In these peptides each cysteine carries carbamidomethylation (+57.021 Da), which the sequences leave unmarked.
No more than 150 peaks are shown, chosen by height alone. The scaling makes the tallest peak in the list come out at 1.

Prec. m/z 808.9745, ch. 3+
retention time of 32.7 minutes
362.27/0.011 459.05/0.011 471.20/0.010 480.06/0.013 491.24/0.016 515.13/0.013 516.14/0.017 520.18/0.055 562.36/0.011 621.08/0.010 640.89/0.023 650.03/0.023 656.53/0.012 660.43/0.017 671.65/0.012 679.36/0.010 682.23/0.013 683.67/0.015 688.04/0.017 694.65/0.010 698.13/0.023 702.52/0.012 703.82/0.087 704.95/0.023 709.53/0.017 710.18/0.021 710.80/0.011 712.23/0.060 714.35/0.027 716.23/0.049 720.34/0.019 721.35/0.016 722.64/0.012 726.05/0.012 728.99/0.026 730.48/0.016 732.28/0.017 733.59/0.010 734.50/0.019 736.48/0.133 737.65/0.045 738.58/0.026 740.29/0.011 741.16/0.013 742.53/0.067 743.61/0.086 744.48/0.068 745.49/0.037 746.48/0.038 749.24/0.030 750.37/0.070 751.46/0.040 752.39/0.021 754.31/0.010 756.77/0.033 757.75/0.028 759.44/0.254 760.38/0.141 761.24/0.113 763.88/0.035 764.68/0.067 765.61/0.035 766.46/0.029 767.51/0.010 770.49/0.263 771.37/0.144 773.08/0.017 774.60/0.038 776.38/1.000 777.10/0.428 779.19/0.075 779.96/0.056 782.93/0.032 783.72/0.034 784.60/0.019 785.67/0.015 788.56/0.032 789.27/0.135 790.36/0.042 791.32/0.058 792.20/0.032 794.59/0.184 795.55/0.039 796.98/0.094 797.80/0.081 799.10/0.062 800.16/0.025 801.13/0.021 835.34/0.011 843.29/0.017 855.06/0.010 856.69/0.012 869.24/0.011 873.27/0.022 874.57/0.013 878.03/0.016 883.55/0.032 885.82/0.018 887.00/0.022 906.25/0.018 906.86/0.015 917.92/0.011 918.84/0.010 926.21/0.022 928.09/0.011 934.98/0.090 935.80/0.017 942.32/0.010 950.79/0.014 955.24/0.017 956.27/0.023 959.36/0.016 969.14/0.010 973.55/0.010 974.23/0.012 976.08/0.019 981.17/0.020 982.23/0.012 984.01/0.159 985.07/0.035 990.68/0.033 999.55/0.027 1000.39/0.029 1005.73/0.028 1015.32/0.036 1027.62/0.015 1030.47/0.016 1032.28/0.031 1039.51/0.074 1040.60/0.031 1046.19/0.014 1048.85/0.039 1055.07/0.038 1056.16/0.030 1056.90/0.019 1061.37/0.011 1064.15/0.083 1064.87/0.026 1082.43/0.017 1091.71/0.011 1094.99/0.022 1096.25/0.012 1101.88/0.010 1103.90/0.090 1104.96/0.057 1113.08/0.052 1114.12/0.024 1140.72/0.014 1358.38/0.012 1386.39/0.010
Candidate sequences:
1) AEEEGGS(ph)EEEGSDRS(ph)PQESKK | 85%
2) AEEEGGSEEEGS(ph)DRS(ph)PQESKK | 5%
The site of the modification is ambiguous.
Molecular formula: C88H143N27O49P2; Calculated mass: 2423.9003 Da; Mass error: +0.6 ppm; Cleavages seen: 5 of 20; From protein: Neurofilament medium polypeptide (Nefm, P08553); Position in protein: 709-729; Taxon: Mus musculus; Measured neutral mass: 2423.902 Da
Assigned peaks (best match): {"650.03": "y11^2", "714.35": "y12^2", "736.48": "y19-18^3", "776.38": "prec-98^3", "794.59": "y14-98^2", "934.98": "y17-98^2", "984.01": "y17^2", "999.55": "y18-98^2", "1039.51": "y8", "1040.60": "y8 M+1", "1064.15": "y19-98^2", "1103.90": "y19-18^2", "1113.08": "y19^2"}

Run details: Taxon: Mus musculus. Conditions of this sample: material: hippocampus; time: 9 months of age; extract: TiO2-enriched phosphopeptides. For digestion, trypsin was used. Measured on LTQ Orbitrap Elite (CID). Expect fragment mass errors of up to 0.5 m/z.